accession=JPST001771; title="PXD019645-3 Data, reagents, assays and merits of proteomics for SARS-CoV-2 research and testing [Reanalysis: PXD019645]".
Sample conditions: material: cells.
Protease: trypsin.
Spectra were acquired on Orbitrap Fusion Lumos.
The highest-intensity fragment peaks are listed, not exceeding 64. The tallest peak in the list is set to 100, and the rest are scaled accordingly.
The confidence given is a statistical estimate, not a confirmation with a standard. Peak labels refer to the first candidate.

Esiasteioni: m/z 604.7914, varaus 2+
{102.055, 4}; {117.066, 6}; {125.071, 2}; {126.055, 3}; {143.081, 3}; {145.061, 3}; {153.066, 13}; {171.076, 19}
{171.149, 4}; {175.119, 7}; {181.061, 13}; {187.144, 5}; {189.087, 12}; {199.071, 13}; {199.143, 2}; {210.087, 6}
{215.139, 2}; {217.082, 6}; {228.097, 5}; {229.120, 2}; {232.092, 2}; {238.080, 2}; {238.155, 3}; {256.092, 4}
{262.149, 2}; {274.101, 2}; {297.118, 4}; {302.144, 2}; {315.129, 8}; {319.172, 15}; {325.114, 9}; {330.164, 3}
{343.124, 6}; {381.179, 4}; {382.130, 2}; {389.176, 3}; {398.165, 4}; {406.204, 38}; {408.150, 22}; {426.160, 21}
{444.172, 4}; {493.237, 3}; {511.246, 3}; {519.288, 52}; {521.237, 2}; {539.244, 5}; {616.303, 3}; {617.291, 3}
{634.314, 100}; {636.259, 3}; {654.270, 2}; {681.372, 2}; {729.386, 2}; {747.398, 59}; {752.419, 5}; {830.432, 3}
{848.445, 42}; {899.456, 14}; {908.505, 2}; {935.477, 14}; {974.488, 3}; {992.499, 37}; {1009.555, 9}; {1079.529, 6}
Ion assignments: 175.119 is y1 +R, 262.149 is y2 +S, 319.172 is y3 +G, 406.204 is y4 +S, 519.288 is y5 +L, 634.314 is y6 +D, 747.398 is y7 +L, 848.445 is y8 +T, 935.477 is y9 +S, 992.499 is y10 +G, 1079.529 is y11 +S, 217.082 is b2 +ES, 274.101 is b3 +G, 302.144 is y3-NH3, 389.176 is y4-NH3, 616.303 is y6-H2O, 617.291 is y6-NH3, 729.386 is y7-H2O, 830.432 is y8-H2O, 974.488 is y10-H2O, 199.071 is b2-H2O, 256.092 is b3-H2O, 343.124 is b4-H2O, 444.172 is b5-H2O, 102.055 is a1, 189.087 is a2, 117.066 is int SG-CO, 145.061 is int SG, 187.144 is int TL-CO, 215.139 is int TL, 229.120 is int LD, 232.092 is int SGS, 330.164 is int TLD
Assignment: ESGSTLDLSGSR (99%)
Precursor mass error: +0.2 ppm | Bonds covered: 11 of 11 | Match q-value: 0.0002